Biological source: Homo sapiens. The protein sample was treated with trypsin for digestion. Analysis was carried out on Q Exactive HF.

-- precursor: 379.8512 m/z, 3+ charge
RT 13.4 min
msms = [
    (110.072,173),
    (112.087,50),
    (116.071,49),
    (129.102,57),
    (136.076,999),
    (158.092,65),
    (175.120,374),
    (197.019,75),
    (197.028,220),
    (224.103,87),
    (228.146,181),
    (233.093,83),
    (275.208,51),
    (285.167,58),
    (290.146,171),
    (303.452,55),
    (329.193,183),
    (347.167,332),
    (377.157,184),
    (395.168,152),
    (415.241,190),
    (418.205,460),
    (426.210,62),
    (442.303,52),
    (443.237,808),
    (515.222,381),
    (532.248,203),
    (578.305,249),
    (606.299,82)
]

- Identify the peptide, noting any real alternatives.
  RATNYNAGDR - secure, 99%

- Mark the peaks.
  136.076 (Y immonium), 443.237 (b(4)), 418.205 (y(4)), 515.222 (y(5)-NH3), 175.120 (y(1)), 347.167 (y(3)), 578.305 (a(5)), 532.248 (y(5)), 415.241 (a(4)), 329.193 (b(3)), 228.146 (b(2)), 290.146 (y(2)), 606.299 (b(5)), 158.092 (y(1)-NH3), 426.210 (b(4)-NH3), 112.087 (R-NH3 immonium)

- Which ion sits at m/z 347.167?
  The peak at m/z 347.167 comes from y(3), that is, the last 3 residues (GDR), charge 1+.

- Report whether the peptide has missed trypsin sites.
  The number of missed sites is 1: after R1.

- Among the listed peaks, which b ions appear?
  b2, b3, b4 and b5.